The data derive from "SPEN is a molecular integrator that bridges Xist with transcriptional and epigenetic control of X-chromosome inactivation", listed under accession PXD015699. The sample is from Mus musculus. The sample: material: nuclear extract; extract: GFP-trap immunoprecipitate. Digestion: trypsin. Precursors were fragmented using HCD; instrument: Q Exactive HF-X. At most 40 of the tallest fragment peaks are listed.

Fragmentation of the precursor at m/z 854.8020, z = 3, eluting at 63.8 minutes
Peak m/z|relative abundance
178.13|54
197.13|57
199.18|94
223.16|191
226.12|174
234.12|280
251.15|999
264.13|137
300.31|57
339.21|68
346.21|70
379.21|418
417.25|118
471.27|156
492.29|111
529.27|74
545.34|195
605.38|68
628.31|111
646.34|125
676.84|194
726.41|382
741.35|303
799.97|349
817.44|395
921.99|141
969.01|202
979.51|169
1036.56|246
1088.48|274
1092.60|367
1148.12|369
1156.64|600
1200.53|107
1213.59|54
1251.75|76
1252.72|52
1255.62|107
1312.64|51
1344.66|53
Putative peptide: LHQLLDEDLRQTVEVLDKAQAK
Match probability: 90%
Also possible: none
Error: +1.1 ppm; Intensity explained: 52%; Backbone bonds with an ion: 9 of 21; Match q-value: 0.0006; From protein: E3 ubiquitin-protein ligase TRIM8 (Trim8, Q99PJ2); Position in protein: 239-260; Observed mass: 2561.384 Da
Annotated peaks:
b2	251.15
y20²⁺	1156.64
b3	379.21
y20-NH3²⁺	1148.12
y19²⁺	1092.60
y14²⁺	799.97
y5	545.34
a2	223.16
y17²⁺	979.51
y16²⁺	921.99
y4	417.25
b4	492.29
y3	346.21
b5	605.38